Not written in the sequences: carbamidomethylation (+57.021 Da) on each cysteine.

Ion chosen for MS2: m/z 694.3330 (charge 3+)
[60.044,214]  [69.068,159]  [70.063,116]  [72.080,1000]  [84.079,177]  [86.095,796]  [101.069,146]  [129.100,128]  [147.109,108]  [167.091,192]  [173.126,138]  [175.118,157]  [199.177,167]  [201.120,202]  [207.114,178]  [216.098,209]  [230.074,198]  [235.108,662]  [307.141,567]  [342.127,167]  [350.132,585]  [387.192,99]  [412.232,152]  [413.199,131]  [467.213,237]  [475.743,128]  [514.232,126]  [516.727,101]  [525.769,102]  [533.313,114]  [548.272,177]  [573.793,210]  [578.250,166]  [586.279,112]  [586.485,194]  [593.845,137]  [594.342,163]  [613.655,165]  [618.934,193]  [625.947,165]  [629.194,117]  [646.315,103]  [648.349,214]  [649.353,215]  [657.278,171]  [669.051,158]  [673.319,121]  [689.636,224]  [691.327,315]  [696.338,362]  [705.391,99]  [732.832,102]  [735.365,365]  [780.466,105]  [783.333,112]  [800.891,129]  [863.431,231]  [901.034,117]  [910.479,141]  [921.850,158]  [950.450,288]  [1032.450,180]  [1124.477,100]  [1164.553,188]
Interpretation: SFDLDLPEDVSQSDLICK (0.99)
Formula: C89H141N21O34S | Calculated mass: 2079.9671 Da | Error: +4.9 ppm | Share of listed intensity explained: 55% | Backbone bonds with an ion: 12 of 17 | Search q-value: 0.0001 | Order taken from the database: S1-F2, L4-D5, P7-E8, C17-K18
Ions assigned: 60.044 a1, 70.063 P immonium, 72.080 V immonium, 86.095 L/I immonium, 101.069 Q immonium, 129.100 y1-H2O, 207.114 a2, 216.098 SQ internal, 235.108 b2, 307.141 y2, 342.127 PED internal, 350.132 b3, 467.213 y8-NH3^2, 475.743 y8^2, 533.313 y4, 578.250 b5, 648.349 y5, 673.319 b6-H2O, 691.327 b6, 735.365 y6, 800.891 y14-H2O^2, 863.431 y7, 950.450 y8, 1032.450 b9, 1164.553 y10

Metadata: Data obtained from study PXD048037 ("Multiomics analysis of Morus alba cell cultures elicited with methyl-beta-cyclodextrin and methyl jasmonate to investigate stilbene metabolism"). The sample originates from Morus alba. Experimental condition: material: suspension culture cells; extract: total protein, phenol extraction, tryptic digest. Proteins were subjected to digestion with trypsin. Instrument = 6550 iFunnel Q-TOF LC/MS; fragmentation = CID.